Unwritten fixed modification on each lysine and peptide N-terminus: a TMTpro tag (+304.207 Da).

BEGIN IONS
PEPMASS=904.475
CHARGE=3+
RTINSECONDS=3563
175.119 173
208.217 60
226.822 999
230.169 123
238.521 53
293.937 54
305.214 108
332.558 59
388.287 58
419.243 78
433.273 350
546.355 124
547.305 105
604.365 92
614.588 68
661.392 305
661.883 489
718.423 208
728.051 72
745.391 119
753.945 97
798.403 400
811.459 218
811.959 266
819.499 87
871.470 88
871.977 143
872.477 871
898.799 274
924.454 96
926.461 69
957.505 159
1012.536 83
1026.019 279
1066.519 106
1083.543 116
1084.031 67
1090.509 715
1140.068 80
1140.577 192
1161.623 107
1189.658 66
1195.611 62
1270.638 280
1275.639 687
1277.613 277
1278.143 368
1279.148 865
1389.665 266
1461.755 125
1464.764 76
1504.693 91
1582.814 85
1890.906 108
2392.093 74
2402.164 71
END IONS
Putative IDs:
- QLDNKDIADYEHNQLMR [0.99]
PTMs: only the fixed ones
Elemental formula: C104[13C]14H189N29[15N]4O37S
Calculated mass: 2710.3994 Da
Share of listed intensity explained: 44%
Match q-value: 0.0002
Neutral mass: 2710.403 Da
Order not fixed by the main ion series: N4-K5, Y10-E11, L15-M16
Marked peaks:
175.119,y1 +R
419.243,y3 +LM
547.305,y4 +Q
798.403,y6 +HN
1090.509,y8 +YE
1389.665,y11 +IAD
1504.693,y12 +D
1083.543,y15(2+) +DNK
1140.068,y16(2+) +L
433.273,b1 +Q
546.355,b2 +L
661.392,b3 +D
604.365,b5(2+) +NK
661.883,b6(2+) +D
718.423,b7(2+) +I
753.945,b8(2+) +A
811.459,b9(2+) +D
957.505,b11(2+) +YE
1026.019,b12(2+) +H
898.799,parent-17(3+)
305.214,cleaved tag
811.959,b9(2+) iso1
1140.577,y16(2+) iso1

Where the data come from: The protein sample was treated with trypsin for digestion. For these measurements the instrument was Orbitrap Fusion Lumos.